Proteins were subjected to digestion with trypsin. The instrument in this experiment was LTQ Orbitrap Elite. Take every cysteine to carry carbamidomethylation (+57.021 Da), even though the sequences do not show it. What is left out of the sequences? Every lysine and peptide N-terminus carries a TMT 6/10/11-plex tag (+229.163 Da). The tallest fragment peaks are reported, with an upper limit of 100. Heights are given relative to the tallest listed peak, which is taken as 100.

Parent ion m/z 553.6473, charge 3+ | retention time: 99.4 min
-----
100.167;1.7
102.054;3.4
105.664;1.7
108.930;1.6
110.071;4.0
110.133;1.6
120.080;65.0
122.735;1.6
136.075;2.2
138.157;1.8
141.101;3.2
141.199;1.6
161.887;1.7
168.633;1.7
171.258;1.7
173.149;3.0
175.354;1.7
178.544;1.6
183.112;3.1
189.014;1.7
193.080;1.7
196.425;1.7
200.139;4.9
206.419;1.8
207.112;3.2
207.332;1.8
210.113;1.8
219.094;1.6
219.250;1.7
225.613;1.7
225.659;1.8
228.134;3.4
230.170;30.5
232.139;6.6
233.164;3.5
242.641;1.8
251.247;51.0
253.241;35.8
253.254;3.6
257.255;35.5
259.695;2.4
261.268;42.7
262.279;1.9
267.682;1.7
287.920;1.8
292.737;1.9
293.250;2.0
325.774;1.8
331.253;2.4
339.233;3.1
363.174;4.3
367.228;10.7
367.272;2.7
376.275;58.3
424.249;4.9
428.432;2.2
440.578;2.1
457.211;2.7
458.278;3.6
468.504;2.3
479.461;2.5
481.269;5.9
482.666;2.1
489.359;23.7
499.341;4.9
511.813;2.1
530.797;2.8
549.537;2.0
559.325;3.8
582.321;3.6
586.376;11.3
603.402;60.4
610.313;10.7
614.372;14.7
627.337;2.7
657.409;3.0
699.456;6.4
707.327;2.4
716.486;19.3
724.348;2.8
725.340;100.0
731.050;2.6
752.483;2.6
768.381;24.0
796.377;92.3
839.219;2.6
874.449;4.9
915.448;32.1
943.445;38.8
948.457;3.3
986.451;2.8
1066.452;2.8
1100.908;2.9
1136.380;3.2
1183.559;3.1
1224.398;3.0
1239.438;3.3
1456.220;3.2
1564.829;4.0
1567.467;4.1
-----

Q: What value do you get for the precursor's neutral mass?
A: Computed: 1657.920 Da. Method: (m/z − 1.00728) × 3.

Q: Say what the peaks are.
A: 376.275 y1 | 489.359 y2 | 603.402 y3 | 716.486 y4 | 367.228 b1 | 424.249 b2 | 481.269 b3 | 610.313 b4 | 725.340 b5 | 363.174 b5^2+ | 796.377 b6 | 943.445 b7 | 586.376 y3-NH3 | 699.456 y4-NH3 | 707.327 b5-H2O | 339.233 a1 | 582.321 a4 | 768.381 a6 | 915.448 a7 | 200.139 internal IN-CO | 228.134 internal IN | 102.054 Imm-E | 110.071 Imm-H | 120.080 Imm-F | 230.170 cleaved tag

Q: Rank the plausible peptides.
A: HGGEDAFINIK
Conf.: near certain, 99%
Alternative assignments: -

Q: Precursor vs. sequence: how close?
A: The mass error is +0.4 ppm, as the calculated m/z is 553.6471.

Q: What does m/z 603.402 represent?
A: The peak at m/z 603.402 is assigned to y3, which represents the last 3 residues (NIK), charge 1+.

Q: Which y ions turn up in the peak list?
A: y1, y2, y3 and y4.